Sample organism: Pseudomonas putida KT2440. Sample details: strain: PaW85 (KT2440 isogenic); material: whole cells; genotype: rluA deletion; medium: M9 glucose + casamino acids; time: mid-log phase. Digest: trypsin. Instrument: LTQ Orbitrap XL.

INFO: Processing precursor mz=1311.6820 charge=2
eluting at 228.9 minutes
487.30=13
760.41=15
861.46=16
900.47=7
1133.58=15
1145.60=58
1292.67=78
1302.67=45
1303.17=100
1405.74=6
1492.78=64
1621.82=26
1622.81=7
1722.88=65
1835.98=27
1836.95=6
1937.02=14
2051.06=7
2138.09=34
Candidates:
  LQDKSNTLTESIFGNLTSWQIAR (prob. 0.99)
Formula: C115H184N32O38
Monoisotopic mass: 2621.3449 Da
Precursor mass error: +1.7 ppm
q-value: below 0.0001
Protein match: Acetyl-coenzyme A carboxylase carboxyl transferase subunit alpha (accA, Q88MG4)
Protein's organism: Pseudomonas putida
Measured neutral mass: 2621.349 Da
Order not shown by the fragments: L1-D3, G14-L16, S18-W19, Q20-R23
Annotated peaks: 487.30 y4, 760.41 y6, 861.46 y7, 1145.60 y10, 1292.67 y11, 1405.74 y12, 1492.78 y13, 1621.82 y14, 1722.88 y15, 1835.98 y16, 1937.02 y17, 2051.06 y18, 2138.09 y19, 1133.58 y20^2, 900.47 b8, 1302.67 prec-H2O^2, 1303.17 prec-NH3^2